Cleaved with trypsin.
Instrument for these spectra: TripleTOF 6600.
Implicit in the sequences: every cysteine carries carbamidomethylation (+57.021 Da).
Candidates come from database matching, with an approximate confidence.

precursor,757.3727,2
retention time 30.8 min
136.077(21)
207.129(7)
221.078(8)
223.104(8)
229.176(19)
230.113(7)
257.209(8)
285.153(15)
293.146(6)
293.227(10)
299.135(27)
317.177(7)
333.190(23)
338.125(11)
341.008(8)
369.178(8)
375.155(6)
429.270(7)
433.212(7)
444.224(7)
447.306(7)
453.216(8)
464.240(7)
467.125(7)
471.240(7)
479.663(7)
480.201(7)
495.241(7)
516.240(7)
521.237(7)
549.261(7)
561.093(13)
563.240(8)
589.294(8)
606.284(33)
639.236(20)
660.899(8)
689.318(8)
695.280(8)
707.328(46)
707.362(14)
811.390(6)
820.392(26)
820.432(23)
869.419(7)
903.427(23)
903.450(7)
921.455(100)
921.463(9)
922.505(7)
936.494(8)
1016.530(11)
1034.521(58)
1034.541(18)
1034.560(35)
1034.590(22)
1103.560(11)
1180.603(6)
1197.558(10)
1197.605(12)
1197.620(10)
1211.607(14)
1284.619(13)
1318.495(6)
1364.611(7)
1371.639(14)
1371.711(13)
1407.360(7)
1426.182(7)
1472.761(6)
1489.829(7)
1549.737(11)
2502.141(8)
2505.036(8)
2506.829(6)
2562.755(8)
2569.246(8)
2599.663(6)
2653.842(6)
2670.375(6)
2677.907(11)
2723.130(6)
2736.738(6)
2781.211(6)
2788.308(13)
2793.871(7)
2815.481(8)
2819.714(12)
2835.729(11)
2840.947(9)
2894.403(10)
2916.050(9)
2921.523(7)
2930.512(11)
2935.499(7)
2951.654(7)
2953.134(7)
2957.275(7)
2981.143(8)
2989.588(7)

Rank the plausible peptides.
  AASSYLTLTGSEWK (99%)

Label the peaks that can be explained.
1034.52 (b11-H2O+), 707.33 (y6+), 1034.56 (y9+), 606.28 (y5+), 299.14 (b4-H2O+), 333.19 (y2+), 820.43 (y7+), 136.08 (immonium Y), 1284.62 (y11+), 1016.53 (y9-H2O+), 1197.62 (y10+), 921.46 (y8+), 689.32 (y6-H2O+), 903.45 (y8-H2O+), 230.11 (b3+), 549.26 (y4+), 444.22 (y3-H2O+), 480.20 (b5+), 429.27 (internal-LTLT), 1180.60 (y10-NH3+)

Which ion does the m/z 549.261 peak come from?
The peak at m/z 549.261 belongs to y4+, i.e. the last 4 residues (SEWK), charge 1+.

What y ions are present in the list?
y2, y4, y5, y6, y7, y8, y9, y10 and y11.

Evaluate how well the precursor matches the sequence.
A theoretical m/z of 757.3803 puts the error at -10.0 ppm.

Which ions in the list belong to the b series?
b3 and b5.